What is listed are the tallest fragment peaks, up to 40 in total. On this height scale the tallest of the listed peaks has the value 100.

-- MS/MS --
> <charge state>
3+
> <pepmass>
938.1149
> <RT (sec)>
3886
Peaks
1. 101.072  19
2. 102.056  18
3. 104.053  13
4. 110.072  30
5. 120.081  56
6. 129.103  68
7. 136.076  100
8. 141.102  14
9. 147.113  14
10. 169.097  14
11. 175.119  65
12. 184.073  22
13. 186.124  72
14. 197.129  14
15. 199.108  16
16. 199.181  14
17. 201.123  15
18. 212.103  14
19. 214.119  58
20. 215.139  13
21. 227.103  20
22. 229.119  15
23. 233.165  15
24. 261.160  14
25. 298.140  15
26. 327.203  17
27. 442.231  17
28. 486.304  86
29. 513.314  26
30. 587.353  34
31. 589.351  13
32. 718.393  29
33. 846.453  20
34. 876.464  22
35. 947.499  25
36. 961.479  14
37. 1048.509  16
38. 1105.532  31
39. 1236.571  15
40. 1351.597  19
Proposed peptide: NVIDVSNMAQYLIDMGSDQMTPTIR
Estimated probability: 99%
Not ruled out: none close
Calculated mass: 2811.3241 Da | Intensity explained: 63% | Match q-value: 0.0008 | Measured neutral mass: 2811.323 Da | Residues the ladder does not order: N1-V2, V5-I13, P22-I24
Matched peaks: 101.072: imm. Q; 104.053: imm. M; 136.076: imm. Y; 175.119: y1; 186.124: a2; 197.129: int(TI-H2O); 199.108: int(TP); 201.123: int(ID-CO); 214.119: b2; 215.139: int(TI); 229.119: int(ID); 327.203: b3; 442.231: b4; 486.304: y4; 587.353: y5; 718.393: y6; 846.453: y7; 961.479: y8; 1048.509: y9; 1105.532: y10; 1236.571: y11; 1351.597: y12

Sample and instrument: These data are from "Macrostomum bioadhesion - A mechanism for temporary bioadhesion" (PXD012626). The material is from Macrostomum lignano. Experimental condition: strain: DV1. Proteins were digested with trypsin. Acquisition details: instrument Q Exactive, fragmentation HCD.